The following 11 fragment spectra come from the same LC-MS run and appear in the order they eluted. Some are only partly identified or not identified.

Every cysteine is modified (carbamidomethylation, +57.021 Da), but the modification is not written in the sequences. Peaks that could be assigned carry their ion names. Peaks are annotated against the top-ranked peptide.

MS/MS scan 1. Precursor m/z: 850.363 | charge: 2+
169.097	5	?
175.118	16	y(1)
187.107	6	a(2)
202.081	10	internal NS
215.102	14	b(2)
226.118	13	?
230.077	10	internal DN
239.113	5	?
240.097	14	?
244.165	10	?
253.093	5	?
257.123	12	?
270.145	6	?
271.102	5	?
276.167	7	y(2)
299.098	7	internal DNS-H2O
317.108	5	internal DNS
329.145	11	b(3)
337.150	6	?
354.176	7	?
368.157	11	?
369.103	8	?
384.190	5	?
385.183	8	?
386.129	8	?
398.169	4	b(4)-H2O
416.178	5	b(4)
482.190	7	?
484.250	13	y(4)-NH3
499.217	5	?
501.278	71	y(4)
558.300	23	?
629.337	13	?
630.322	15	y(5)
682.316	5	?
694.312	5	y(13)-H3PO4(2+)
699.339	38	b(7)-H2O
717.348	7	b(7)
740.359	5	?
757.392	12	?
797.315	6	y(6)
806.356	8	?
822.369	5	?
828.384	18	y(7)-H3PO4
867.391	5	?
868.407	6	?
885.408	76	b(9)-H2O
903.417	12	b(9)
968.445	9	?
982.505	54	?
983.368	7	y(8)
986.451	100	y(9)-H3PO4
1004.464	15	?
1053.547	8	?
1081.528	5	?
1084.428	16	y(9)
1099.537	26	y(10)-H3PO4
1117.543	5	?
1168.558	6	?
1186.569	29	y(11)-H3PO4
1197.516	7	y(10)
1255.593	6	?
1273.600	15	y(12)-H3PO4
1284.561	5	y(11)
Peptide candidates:
1. VDNSSLTGES(+79.97)EPQTR (confidence 0.99)
Elemental formula: C64H107N20O32P
Intensity explained: 63%
Neutral mass: 1698.711 Da
Looks chimeric with: QPQTQQQQQQQQQQQGLGQQAPQQAPSQAR (4+, m/z 850.67): 226.118 = b(2); 354.176 = b(3); 558.300 = y(5); 629.337 = y(6); 757.392 = y(7); 982.505 = y(9); 1053.547 = y(10)

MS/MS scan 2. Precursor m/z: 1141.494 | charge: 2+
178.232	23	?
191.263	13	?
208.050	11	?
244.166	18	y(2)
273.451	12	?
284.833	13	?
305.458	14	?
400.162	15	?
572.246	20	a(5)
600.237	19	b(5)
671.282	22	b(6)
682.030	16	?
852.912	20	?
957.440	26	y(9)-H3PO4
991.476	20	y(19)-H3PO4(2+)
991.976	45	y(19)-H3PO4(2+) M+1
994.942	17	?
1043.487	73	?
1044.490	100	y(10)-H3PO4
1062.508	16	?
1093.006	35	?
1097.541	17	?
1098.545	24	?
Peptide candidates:
1. SDPYHATTGPLSPSKDCGS(+79.97)PK (confidence 0.75)
2. SDPYHATTGPLSPS(+79.97)KDCGSPK (confidence 0.15)
Neutral mass: 2280.973 Da

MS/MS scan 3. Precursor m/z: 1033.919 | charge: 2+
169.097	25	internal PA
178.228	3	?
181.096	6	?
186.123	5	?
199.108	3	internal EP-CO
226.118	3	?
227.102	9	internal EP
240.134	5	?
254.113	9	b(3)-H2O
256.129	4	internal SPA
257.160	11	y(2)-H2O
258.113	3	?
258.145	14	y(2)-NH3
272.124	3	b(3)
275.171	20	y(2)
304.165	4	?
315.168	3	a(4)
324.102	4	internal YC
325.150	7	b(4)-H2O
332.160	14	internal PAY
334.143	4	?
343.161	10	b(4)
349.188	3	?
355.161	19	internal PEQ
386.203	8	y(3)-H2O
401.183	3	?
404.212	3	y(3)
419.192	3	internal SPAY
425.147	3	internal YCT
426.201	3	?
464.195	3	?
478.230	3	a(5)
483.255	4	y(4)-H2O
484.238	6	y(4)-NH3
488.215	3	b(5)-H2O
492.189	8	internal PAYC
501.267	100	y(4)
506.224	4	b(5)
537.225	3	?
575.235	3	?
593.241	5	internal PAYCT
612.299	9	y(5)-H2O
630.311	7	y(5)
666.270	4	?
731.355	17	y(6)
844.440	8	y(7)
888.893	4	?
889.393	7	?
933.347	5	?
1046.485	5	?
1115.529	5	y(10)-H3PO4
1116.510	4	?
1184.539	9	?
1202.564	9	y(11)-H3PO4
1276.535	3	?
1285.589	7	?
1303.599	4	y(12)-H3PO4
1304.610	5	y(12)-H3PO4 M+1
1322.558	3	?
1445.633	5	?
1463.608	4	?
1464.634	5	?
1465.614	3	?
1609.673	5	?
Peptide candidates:
1. SSPAYCTSS(+79.97)SDITEPEQK (confidence 0.60)
2. SSPAYCTS(+79.97)SSDITEPEQK (confidence 0.25)
3. SSPAYCTSSS(+79.97)DITEPEQK (confidence 0.10)
Neutral mass: 2065.823 Da

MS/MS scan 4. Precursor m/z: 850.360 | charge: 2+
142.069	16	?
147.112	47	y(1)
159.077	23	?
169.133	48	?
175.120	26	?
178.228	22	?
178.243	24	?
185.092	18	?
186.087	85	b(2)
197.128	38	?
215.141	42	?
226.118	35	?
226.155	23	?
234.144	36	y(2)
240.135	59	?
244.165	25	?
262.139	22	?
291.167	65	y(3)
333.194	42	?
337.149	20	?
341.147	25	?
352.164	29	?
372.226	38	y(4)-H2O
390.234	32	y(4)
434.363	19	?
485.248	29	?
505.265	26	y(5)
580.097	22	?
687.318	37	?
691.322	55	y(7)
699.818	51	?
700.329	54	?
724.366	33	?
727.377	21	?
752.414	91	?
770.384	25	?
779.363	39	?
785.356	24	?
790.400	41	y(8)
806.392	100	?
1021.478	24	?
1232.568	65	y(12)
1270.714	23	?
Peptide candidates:
1. GQTT(+79.97)PDTEVADDVGSK (confidence 0.80)
2. GQT(+79.97)TPDTEVADDVGSK (confidence 0.20)
Neutral mass: 1698.705 Da

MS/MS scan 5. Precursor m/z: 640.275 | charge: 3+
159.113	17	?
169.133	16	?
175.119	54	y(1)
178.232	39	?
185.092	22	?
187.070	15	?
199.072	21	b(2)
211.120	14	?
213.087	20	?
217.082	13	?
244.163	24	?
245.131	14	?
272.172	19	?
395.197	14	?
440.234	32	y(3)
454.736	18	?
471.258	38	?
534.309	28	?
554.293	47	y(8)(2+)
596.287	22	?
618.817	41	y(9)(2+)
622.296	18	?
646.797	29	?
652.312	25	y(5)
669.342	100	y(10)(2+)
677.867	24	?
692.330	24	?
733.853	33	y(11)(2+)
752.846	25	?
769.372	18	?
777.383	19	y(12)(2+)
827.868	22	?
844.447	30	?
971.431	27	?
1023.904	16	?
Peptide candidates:
1. (-17.03)-QSS(+79.97)SETELRWPDHQR (confidence 0.80)
2. (-17.03)-QS(+79.97)SSETELRWPDHQR (confidence 0.10)
3. (-17.03)-QSSS(+79.97)ETELRWPDHQR (confidence 0.05)
Neutral mass: 1917.803 Da

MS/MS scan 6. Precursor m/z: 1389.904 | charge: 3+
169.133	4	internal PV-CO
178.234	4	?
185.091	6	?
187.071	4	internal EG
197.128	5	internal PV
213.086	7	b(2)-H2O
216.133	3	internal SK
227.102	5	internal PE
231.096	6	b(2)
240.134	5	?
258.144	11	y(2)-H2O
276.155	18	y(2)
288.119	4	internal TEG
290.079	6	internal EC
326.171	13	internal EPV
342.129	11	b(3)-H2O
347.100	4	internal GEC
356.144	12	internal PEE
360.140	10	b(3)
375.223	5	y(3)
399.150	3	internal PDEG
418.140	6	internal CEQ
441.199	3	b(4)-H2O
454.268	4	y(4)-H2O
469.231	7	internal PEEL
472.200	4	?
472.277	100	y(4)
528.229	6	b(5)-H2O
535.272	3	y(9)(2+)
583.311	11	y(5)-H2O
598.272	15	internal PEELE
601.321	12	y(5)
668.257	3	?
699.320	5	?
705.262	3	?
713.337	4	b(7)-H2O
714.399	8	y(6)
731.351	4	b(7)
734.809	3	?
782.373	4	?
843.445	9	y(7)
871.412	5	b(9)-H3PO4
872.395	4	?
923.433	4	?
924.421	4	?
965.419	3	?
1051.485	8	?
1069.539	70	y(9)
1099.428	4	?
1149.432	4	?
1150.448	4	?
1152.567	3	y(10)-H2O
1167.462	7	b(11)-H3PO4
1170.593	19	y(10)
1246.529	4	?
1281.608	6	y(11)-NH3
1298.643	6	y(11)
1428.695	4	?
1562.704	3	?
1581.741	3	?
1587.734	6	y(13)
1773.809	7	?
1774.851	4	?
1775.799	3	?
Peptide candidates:
1. ETEVSKGS(+79.97)AES(+79.97)PDEGITTTEGEGECEQTPEELEPVEK (confidence 0.45)
2. ETEVS(+79.97)KGSAES(+79.97)PDEGITTTEGEGECEQTPEELEPVEK (confidence 0.15)
3. ETEVSKGSAES(+79.97)PDEGITTT(+79.97)EGEGECEQTPEELEPVEK (confidence 0.05)
4. ETEVSKGSAES(+79.97)PDEGIT(+79.97)TTEGEGECEQTPEELEPVEK (confidence 0.05)
Neutral mass: 4166.690 Da

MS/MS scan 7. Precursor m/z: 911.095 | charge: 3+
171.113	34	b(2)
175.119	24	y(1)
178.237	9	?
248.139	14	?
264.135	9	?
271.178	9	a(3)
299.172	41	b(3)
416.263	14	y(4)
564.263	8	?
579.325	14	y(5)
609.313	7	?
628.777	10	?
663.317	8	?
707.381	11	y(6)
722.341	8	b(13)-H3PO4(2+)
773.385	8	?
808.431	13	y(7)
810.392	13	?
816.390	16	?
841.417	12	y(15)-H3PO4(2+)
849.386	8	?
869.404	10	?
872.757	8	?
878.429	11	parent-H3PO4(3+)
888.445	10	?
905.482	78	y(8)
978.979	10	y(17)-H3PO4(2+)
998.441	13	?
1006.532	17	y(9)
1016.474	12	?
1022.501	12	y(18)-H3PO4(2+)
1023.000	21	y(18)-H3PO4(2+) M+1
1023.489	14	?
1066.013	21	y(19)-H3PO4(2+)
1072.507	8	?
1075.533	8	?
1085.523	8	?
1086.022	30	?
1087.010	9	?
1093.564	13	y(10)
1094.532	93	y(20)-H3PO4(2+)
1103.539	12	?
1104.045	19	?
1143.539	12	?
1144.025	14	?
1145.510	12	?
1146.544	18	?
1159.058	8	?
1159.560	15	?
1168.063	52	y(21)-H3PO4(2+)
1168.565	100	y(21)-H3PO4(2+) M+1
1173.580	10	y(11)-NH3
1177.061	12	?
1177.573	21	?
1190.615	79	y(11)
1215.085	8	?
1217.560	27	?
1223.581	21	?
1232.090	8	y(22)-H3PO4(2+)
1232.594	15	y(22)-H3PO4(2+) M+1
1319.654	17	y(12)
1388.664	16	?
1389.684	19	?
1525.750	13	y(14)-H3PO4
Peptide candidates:
1. GLQFGSSFQRHS(+79.97)EPSTPTQYGALR (confidence 0.95)
Elemental formula: C116H176N35O40P
Intensity explained: 61%
Neutral mass: 2730.263 Da

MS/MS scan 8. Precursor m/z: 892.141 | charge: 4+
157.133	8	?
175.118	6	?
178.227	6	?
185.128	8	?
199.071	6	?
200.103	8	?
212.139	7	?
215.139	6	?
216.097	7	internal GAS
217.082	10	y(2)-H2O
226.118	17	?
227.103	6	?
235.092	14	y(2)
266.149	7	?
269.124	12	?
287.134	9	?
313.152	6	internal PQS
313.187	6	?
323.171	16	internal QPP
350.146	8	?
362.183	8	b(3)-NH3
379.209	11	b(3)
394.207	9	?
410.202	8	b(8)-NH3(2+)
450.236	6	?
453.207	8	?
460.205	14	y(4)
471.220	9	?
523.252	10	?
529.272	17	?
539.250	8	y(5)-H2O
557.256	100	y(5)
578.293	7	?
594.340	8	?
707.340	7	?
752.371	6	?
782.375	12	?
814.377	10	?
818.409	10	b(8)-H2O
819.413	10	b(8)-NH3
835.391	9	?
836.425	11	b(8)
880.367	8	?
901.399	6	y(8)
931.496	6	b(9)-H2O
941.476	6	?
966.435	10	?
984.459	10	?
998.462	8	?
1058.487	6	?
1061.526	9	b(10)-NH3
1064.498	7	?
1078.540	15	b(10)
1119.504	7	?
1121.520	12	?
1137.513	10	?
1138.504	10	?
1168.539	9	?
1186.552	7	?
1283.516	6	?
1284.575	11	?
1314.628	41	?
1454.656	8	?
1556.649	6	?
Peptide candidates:
1. QLHIEGASLELSDDDTESKTS(+79.97)DVNDTQPPQSE (confidence 0.10)
2. QLHIEGASLELS(+79.97)DDDTESKTSDVNDTQPPQSE (confidence 0.10)
3. QLHIEGASLELSDDDTES(+79.97)KTSDVNDTQPPQSE (confidence 0.10)
4. QLHIEGASLELSDDDTESKTSDVNDT(+79.97)QPPQSE (confidence 0.10)
Neutral mass: 3564.535 Da

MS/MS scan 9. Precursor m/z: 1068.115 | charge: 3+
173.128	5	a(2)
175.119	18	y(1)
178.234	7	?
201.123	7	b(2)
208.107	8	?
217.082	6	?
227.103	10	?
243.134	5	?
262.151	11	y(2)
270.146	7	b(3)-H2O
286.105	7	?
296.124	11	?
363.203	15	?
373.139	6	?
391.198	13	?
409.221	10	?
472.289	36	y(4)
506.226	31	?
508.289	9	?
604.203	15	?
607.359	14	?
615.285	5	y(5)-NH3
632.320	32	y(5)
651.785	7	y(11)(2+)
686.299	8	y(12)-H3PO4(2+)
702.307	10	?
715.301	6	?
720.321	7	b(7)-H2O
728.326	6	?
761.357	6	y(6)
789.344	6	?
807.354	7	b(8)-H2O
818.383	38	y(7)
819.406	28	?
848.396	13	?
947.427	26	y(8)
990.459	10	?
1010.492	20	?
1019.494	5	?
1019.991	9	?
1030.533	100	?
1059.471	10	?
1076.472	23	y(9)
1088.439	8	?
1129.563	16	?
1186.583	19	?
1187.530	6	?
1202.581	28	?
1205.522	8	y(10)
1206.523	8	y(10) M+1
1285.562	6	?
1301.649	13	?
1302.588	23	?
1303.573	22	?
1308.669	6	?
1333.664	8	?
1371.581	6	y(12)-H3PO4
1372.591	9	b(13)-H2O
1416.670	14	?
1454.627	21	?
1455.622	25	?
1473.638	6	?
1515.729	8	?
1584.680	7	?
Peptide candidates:
1. ISSESFSSLSSDYLETS(+79.97)PEEEGECPLSR (confidence 0.75)
Neutral mass: 3201.323 Da
Looks chimeric with: ELGDDCNFGPALGEVGEAMR (2+, m/z 1068.97): 243.134 = b(2); 848.396 = y(8); 1129.563 = y(11); 1186.583 = y(12); 1333.664 = y(13)

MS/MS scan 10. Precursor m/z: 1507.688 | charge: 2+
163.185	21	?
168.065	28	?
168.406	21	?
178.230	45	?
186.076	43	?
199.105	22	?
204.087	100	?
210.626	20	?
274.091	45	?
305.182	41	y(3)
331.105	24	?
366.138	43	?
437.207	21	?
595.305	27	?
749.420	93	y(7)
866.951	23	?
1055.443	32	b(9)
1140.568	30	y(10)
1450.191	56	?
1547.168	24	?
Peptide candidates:
1. MKESETFSDSS(+79.97)PIEIIDEFPTFVSAK (confidence 0.35)
2. MKESETFSDS(+79.97)SPIEIIDEFPTFVSAK (confidence 0.20)
Neutral mass: 3013.361 Da

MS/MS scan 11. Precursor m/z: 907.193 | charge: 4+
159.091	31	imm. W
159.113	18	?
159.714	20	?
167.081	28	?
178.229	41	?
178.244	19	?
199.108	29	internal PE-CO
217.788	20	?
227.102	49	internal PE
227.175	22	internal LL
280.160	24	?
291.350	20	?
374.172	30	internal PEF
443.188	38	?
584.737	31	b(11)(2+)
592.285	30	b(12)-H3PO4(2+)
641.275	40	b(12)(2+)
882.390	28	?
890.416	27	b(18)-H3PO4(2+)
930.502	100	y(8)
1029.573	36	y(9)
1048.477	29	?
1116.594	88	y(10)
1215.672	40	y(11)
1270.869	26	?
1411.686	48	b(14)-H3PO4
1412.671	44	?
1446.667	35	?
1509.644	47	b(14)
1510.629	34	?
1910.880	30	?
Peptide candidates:
1. TGSES(+79.97)SRPNTALLDPSSPEFSAVVSVGDWLQAIK (confidence 0.15)
2. TGS(+79.97)ESSRPNTALLDPSSPEFSAVVSVGDWLQAIK (confidence 0.15)
3. TGSESS(+79.97)RPNTALLDPSSPEFSAVVSVGDWLQAIK (confidence 0.15)
4. T(+79.97)GSESSRPNTALLDPSSPEFSAVVSVGDWLQAIK (confidence 0.10)
Neutral mass: 3624.743 Da

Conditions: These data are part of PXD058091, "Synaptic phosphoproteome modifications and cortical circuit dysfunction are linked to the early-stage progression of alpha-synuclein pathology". Sample: Mus musculus. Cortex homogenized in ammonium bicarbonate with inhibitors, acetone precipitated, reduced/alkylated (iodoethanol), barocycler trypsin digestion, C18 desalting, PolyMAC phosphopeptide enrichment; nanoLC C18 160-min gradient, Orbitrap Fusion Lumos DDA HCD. Sample details: strain: C57; material: sensorimotor cortex homogenate; treatment: alpha-synuclein preformed fibrils; time: 3 months post-injection; extract: phosphopeptide enrichment (PolyMAC). Protein cleavage by trypsin. Tandem mass spectra were obtained on Orbitrap Fusion Lumos by means of HCD fragmentation.